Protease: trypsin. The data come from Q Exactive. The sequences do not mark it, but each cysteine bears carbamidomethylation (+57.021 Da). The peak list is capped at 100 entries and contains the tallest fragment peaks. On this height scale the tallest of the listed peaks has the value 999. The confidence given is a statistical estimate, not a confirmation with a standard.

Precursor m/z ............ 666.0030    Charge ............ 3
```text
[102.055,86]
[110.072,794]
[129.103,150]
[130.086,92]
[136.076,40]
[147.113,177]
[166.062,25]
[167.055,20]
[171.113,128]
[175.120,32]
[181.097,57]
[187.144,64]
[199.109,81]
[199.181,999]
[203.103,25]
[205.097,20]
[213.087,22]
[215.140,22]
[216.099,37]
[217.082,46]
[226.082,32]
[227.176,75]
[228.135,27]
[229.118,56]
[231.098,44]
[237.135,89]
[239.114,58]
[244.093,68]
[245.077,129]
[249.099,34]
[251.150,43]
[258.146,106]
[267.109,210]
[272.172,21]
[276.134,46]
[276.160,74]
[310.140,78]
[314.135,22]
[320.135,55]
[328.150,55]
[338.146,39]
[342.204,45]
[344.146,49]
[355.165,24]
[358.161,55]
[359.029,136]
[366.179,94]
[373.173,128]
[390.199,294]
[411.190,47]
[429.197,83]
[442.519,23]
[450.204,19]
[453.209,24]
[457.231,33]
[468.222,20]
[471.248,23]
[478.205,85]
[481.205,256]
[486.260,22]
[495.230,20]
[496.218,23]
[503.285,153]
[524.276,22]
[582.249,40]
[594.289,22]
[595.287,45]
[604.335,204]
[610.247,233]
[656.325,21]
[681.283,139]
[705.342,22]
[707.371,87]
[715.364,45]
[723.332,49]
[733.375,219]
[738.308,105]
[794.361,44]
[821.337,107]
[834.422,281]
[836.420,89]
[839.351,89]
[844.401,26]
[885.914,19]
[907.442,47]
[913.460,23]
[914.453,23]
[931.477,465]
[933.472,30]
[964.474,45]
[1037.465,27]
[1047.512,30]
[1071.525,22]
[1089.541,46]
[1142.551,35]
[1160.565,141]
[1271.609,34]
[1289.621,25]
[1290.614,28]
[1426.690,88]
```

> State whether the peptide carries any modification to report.
Modifications to report: none.

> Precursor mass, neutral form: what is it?
M = (m/z − 1.00728) × 3 = 1994.987 Da.

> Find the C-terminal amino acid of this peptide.
K = lysine.

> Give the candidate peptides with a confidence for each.
LIDEVHEAGTPTETLNEK (secure)

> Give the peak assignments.
147.11 is y_1; 276.16 is y_2; 390.20 is y_3; 503.29 is y_4; 604.34 is y_5; 733.38 is y_6; 834.42 is y_7; 931.48 is y_8; 1089.54 is y_10; 1160.57 is y_11; 1289.62 is y_12; 1426.69 is y_13; 227.18 is b_2; 342.20 is b_3; 471.25 is b_4; 707.37 is b_6; 836.42 is b_7; 907.44 is b_8; 964.47 is b_9; 129.10 is y_1-18; 130.09 is y_1-17; 258.15 is y_2-18; 373.17 is y_3-17; 486.26 is y_4-17; 715.36 is y_6-18; 913.46 is y_8-18; 914.45 is y_8-17; 457.23 is y_8-18(2+); 1071.53 is y_10-18; 1271.61 is y_12-18; 705.34 is y_13-17(2+); 1047.51 is b_10-18; 199.18 is a_2; 171.11 is TP-28 internal; 181.10 is TP-18 internal; 187.14 is TL-28 internal; 199.11 is TP internal; 203.10 is TE-28 internal; 213.09 is TE-18 internal; 215.14 is TL internal; 216.10 is NE-28 internal; 217.08 is DE-28 internal; 226.08 is NE-18 internal; 228.14 is LN internal; 229.12 is ID internal; 231.10 is TE internal; 237.14 is VH internal; 239.11 is HE-28 internal; 244.09 is NE internal; 245.08 is DE internal; 249.10 is HE-18 internal; 267.11 is HE internal; 310.14 is PTE-18 internal; 320.14 is HEA-18 internal; 328.15 is PTE internal; 338.15 is HEA internal; 344.15 is DEV internal; 358.16 is IDE internal; 366.18 is EVH internal; 429.20 is TPTE internal; 481.21 is DEVH internal; 656.33 is PTETLN internal; 102.06 is imm E; 110.07 is imm H; 1290.61 is y_12 M+1

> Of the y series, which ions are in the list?
y1, y2, y3, y4, y5, y6, y7, y8, y10, y11, y12 and y13.

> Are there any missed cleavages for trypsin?
The peptide contains none.

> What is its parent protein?
Glutaconyl-CoA decarboxylase subunit alpha (FUT82_03405, A0AAE6ITU4, Treponema phagedenis), residues 41 to 58; number of other genes with the same peptide: 1.